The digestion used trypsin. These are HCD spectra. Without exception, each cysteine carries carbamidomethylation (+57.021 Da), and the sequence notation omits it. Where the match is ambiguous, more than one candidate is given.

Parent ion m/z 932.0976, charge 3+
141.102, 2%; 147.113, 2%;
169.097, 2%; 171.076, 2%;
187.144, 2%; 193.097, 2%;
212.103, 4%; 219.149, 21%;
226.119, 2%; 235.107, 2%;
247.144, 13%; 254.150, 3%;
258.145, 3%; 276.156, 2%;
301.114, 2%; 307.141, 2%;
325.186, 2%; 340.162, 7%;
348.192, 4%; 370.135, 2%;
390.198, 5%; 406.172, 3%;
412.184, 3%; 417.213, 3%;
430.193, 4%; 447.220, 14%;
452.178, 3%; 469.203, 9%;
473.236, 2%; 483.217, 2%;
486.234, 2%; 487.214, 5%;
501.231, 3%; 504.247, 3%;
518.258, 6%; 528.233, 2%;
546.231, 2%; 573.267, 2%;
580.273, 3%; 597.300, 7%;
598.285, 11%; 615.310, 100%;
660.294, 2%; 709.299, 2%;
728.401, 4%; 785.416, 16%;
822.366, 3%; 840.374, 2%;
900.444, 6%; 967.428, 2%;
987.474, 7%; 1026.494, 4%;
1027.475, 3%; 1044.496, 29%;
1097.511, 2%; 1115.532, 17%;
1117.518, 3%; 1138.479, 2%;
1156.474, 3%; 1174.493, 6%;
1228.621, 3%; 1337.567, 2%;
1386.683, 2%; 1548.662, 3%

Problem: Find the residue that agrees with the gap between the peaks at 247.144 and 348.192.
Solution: Here the gap is 101.048, a match for threonine (T) with its residue mass of 101.048.

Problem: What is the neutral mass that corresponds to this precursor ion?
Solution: Neutral mass: 2793.271 Da; formula: (m/z − 1.00728) × 3.

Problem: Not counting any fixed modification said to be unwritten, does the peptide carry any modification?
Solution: Modifications to report: none.

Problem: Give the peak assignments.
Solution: 615.310 -> y6, 1044.496 -> y11, 219.149 -> a2, 1115.532 -> y12, 785.416 -> y8, 447.220 -> y4, 247.144 -> b2, 598.285 -> y6-NH3, 469.203 -> internal PAGNE, 597.300 -> y6-H2O, 987.474 -> y10, 340.162 -> internal PAGN, 1174.493 -> b13, 900.444 -> y9, 518.258 -> y5, 390.198 -> y3, 348.192 -> b3, 728.401 -> y7, 430.193 -> y4-NH3, 1026.494 -> y11-H2O, 1228.621 -> y13, 1027.475 -> y11-NH3, 822.366 -> b9-H2O, 258.145 -> y2-H2O, 1548.662 -> b17-H2O, 501.231 -> y5-NH3, 504.247 -> b5-H2O, 417.213 -> b4-H2O, 169.097 -> internal PA, 276.156 -> y2, 1386.683 -> y15, 141.102 -> internal PA-CO, 301.114 -> internal GNE, 226.119 -> internal PAG, 1337.567 -> b14, 235.107 -> internal YA, 840.374 -> b9, 147.113 -> y1

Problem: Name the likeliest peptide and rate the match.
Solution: {"FVTSSSSGSYGGGYAGTLAGSDGLPAGNEK": "99%"}

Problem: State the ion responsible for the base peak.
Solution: That's y6 at m/z 615.310, in other words the last 6 residues (PAGNEK), charge 1+.